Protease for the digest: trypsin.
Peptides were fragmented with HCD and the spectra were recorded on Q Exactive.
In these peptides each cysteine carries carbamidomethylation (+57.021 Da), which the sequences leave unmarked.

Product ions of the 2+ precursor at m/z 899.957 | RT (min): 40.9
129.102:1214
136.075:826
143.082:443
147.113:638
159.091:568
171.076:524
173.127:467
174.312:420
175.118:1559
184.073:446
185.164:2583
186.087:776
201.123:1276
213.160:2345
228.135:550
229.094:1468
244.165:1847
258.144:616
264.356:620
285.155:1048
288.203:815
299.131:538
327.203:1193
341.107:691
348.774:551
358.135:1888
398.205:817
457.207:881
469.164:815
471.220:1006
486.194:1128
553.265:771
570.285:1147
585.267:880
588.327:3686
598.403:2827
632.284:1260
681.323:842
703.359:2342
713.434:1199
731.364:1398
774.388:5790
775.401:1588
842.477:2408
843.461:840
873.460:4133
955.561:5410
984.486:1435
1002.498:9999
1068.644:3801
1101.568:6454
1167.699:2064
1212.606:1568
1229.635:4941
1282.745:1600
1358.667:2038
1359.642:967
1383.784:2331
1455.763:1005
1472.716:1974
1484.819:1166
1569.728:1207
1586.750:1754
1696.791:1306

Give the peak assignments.
  1002.498 y8+
  1101.568 y9+
  774.388 y6+
  1229.635 y10+
  873.460 y7+
  588.327 y4+
  185.164 a2+
  213.160 b2+
  703.359 y5+
  1358.667 y11+
  1472.716 y12+
  358.135 internal NNE
  1586.750 y13+
  1212.606 y10-NH3+
  175.118 y1+
  229.094 internal NN
  984.486 y8-H2O+
  1569.728 y13-NH3+
  327.203 b3+
  570.285 b5+
  486.194 internal NNEQ
  471.220 internal NEQV
  457.207 internal VNNE
  681.323 b6-NH3+
  288.203 y2+
  553.265 b5-NH3+
  159.091 immonium W
  228.135 internal QV

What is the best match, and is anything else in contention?
  IVNNEQVEVADNWLR - 99%
Apparently also in the isolation window: LSNTTDVILEDVRVPK (2+), giving y1+ 147.113, b2+ 201.123, y2+ 244.165, y5+ 598.403, b6+ 632.284, y6+ 713.434, y7+ 842.477, y8+ 955.561, y9+ 1068.644, y12+ 1383.784